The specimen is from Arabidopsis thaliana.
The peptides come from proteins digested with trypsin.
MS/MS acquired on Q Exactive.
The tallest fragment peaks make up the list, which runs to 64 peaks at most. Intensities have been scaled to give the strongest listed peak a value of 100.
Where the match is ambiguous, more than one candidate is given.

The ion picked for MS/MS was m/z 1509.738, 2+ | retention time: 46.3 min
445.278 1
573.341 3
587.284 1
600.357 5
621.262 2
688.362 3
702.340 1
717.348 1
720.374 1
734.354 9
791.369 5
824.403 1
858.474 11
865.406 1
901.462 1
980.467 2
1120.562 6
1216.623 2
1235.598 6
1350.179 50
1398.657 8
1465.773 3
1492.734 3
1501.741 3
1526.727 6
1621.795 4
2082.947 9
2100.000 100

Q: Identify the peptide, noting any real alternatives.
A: GFDPFGLGKPAEYLQYDFDGLDQNLAK (prob. 99%)

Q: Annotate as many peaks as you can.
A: y_18 at 2100.000, y_24^2 at 1350.179, y_8 at 858.474, y_18-NH3 at 2082.947, b_7 at 734.354, y_12 at 1398.657, y_13 at 1526.727, y_10 at 1120.562, y_11 at 1235.598, PFGLGK internal at 600.357, b_8 at 791.369, y_14-H2O at 1621.795, b_14 at 1492.734, y_5 at 573.341, y_6 at 688.362, b_6 at 621.262, b_12 at 1216.623, y_4 at 445.278, b_9-H2O at 901.462